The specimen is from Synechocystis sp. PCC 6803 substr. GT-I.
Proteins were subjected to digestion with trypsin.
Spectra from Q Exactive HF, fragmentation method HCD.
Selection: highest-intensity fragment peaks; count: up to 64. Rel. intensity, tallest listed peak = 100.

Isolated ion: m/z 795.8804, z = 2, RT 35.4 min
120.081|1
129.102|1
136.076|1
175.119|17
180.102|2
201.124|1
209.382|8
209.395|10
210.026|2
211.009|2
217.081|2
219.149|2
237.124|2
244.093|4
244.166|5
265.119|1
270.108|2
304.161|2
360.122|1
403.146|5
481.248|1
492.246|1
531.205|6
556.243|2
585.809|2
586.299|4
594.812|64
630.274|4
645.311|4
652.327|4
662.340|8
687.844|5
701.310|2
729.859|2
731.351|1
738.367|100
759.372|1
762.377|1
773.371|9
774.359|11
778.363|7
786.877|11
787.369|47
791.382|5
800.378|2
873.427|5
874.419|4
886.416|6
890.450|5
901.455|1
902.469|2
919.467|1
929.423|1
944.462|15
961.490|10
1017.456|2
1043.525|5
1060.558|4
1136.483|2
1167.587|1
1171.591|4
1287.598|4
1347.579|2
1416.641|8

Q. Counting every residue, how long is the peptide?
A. A total of 14 residues.

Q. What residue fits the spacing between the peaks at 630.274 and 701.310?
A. It works out to 71.036, which fits alanine (A) (residue mass 71.037).

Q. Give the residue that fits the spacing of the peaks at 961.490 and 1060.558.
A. The two peaks differ by 99.068; this matches valine (V), residue mass 99.068.

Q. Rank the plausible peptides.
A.
  N[Deamidated]TADQVAVEAMRER (prob. 99%)

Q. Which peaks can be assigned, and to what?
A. 175.119 = y1 +R; 304.161 = y2 +E; 662.340 = y5 +AMR; 791.382 = y6 +E; 890.450 = y7 +V; 961.490 = y8 +A; 481.248 = y8 2+; 1060.558 = y9 +V; 594.812 = y10 2+ +Q; 652.327 = y11 2+ +D; 687.844 = y12 2+ +A; 738.367 = y13 2+ +T; 217.081 = b2 +N[Deamidated]T; 403.146 = b4 +AD; 531.205 = b5 +Q; 630.274 = b6 +V; 701.310 = b7 +A; 800.378 = b8 +V; 929.423 = b9 +E; 1287.598 = b12 +AMR; 1416.641 = b13 +E; 645.311 = y5-NH3; 773.371 = y6-H2O; 774.359 = y6-NH3; 873.427 = y7-NH3; 944.462 = y8-NH3; 1043.525 = y9-NH3; 1171.591 = y10-NH3; 585.809 = y10-H2O 2+; 586.299 = y10-NH3 2+; 729.859 = y13-NH3 2+; 270.108 = b3-H2O; 786.877 = prec-H2O 2+; 787.369 = prec-NH3 2+; 244.093 = int(DQ)

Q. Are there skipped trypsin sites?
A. The count is 1, after R12.